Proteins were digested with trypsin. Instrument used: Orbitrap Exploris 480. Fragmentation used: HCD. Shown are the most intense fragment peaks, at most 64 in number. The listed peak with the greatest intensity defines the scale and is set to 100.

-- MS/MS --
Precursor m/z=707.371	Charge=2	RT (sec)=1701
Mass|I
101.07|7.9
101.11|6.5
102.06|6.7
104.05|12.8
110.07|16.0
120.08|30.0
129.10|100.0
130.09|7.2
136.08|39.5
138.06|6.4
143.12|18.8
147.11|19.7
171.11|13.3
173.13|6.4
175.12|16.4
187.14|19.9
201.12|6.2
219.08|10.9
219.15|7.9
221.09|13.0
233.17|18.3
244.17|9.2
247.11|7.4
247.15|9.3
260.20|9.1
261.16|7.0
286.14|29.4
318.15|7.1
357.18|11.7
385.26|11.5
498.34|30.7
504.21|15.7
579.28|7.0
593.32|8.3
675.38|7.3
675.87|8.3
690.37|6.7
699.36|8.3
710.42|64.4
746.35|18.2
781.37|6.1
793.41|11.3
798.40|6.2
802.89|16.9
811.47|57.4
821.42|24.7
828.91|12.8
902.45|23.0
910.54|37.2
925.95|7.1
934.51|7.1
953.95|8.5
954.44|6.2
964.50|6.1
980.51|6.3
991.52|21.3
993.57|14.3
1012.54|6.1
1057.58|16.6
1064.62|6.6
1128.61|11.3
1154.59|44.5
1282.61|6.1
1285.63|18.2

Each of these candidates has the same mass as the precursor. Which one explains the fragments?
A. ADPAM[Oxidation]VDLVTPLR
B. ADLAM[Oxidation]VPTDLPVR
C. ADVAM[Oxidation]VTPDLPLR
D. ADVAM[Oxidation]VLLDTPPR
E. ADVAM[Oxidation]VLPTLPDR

C (ADVAM[Oxidation]VTPDLPLR).

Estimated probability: 90%
Explained peaks: 104.05 M immonium, 175.12 y1, 286.14 b3, 318.15 VAM[Oxidation] internal, 357.18 b4, 385.26 y3, 498.34 y4, 504.21 b5, 675.38 parent-CH4SO 2+, 675.87 parent-CH4SO 2+ isotope, 710.42 y6, 811.47 y7, 910.54 y8, 993.57 y9-CH4SO, 1057.58 y9, 1064.62 y10-CH4SO, 1128.61 y10
Likely interfering peptide: KMYGILEEQFR, charge 2, m/z 707.36; its peaks: 593.32 b5, 821.42 y6, 934.51 y7, 1154.59 y9, 1285.63 y10